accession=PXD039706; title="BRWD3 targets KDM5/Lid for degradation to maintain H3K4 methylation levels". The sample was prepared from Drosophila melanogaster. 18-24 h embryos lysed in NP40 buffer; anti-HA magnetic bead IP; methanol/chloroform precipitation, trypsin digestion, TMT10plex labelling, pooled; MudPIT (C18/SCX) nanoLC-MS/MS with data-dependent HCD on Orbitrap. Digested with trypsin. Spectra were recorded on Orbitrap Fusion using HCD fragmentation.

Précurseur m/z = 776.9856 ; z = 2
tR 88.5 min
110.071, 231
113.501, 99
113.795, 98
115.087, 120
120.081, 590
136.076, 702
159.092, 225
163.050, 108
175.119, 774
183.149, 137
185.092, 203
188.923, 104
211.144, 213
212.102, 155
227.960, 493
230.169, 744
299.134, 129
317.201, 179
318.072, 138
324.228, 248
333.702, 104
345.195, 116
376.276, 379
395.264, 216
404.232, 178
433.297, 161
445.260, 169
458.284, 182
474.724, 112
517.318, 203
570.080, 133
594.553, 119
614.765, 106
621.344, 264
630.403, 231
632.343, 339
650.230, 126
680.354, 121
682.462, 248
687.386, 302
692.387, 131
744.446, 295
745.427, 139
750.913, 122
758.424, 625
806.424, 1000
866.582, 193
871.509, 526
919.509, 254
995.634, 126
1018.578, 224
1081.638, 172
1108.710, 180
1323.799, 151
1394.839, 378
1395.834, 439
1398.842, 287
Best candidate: [TMT6plex]-SQLEALPILALR, high
Molecular formula: C68[13C]4H126N17[15N]O19
Calculated monoisotopic mass: 1551.9551 Da
Precursor error: +1.0 ppm
Share of listed intensity explained: 32%
Cleavages seen: 8 of 11
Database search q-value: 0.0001
From protein: Nucleoporin Nup188 (Nup188, A0A0B4K859)
Protein's organism: Drosophila melanogaster
Marked peaks: {"y1": 175.119, "y6": 682.462, "y8": 866.582, "y9": 995.634, "y10": 1108.710, "b1": 317.201, "b2": 445.260, "b4": 687.386, "b5": 758.424, "b6": 871.509, "b8": 1081.638, "int(LPI)": 324.228, "int(ALPI)": 395.264, "cleaved tag": 230.169}